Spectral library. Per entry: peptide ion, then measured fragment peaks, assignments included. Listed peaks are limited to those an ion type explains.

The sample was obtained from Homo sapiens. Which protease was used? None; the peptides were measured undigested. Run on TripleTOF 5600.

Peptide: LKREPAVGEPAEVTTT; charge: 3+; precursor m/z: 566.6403
120.067 29 y1
203.102 53 y2-H2O
221.113 60 y2
286.142 52 internal VGE
298.139 77 internal EPA
574.823 25 b11 2+
639.336 100 b12 2+
667.417 26 a6
688.883 55 b13 2+
695.412 31 b6
730.399 47 b14-H2O 2+
739.410 54 b14 2+
789.933 32 b15 2+
794.480 22 b7
952.554 34 a9
980.553 76 b9
1148.611 29 b11
1277.647 32 b12
1376.728 57 b13
1459.825 60 b14-H2O
1477.760 33 b14
1560.876 35 b15-H2O
Est. probability: 0.99

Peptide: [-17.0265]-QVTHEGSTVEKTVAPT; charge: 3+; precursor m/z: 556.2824
217.118 100 y2
288.157 13 y3
449.206 15 b4
453.215 17 b9-NH3 2+
550.279 79 parent-H2O 3+
578.251 28 b5
635.285 20 b6
704.297 13 b7-H2O
716.863 16 b14-H2O 2+
722.303 13 b7
725.864 25 b14 2+
745.405 19 y7
805.346 23 b8-H2O
904.411 15 b9-H2O
922.449 18 b9
1051.463 18 b10
1280.582 14 b12
1450.748 21 b14
Est. probability: 0.99

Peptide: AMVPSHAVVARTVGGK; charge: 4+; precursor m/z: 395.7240
175.090 31 a2
203.086 38 b2
209.104 8 internal HA
225.099 16 internal SH
261.156 6 y3
296.135 8 internal SHA
302.153 7 b3
365.553 9 y11 3+
393.188 7 internal PSHA
426.915 100 y13 3+
443.778 4 y9 2+
459.939 81 y14 3+
479.293 13 y10 2+
492.257 5 internal PSHAV
503.616 6 y15 3+
547.823 18 y11 2+
591.345 23 y12 2+
639.869 33 y13 2+
688.418 11 y7
787.472 24 y8
886.542 22 y9
957.586 29 y10
1260.715 11 y13-H2O
1359.780 6 y14-H2O
Est. probability: 0.99